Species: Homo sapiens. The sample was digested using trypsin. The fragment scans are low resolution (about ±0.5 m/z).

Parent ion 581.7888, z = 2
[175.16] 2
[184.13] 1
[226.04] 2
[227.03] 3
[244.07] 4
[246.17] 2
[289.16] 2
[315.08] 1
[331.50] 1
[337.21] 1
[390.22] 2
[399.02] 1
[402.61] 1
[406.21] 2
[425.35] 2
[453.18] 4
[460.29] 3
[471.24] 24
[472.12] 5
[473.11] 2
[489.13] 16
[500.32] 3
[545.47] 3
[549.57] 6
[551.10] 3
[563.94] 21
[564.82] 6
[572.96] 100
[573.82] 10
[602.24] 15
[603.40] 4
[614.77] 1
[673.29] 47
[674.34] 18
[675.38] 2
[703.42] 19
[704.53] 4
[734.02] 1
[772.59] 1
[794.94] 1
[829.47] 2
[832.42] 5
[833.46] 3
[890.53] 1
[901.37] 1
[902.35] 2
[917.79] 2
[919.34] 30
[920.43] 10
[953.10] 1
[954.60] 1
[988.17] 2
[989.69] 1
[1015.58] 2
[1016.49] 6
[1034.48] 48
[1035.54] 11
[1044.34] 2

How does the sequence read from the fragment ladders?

The precursor at m/z 581.7888, charge 2+, has a neutral mass of 1161.563 Da.

Beginning at water plus a proton (19.018), read the y ions from the C-terminus:
y ion 545.47: +526.45 = a gap, not read here
y ion 602.24: +56.77 = G
y ion 703.42: +101.18 = T
y ion 832.42: +129.00 = E
y ion 919.34: +86.92 = S
y ion 1034.48: +115.14 = D
Spacing between the final y ion and MH+: 128.09 = K/Q

These steps get as far as (K/Q)DSETG[526.45], leaving the gaps open.

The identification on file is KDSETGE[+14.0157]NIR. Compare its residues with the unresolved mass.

526.45: E[+14.0157]NIR, 526.286 by calculation
Peptide mass: 1161.563 Da (calculated).

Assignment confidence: strong
Assigned peaks: b(2)-NH3 (227.03); b(2) (244.07); y(4) (545.47); prec-H2O^2 (572.96); y(5) (602.24); y(5) isotope (603.40); y(6) (703.42); y(6) isotope (704.53); y(7) (832.42); y(7) isotope (833.46); y(8)-NH3 (902.35); y(8) (919.34); y(8) isotope (920.43); y(9)-H2O (1016.49); y(9) (1034.48); y(9) isotope (1035.54)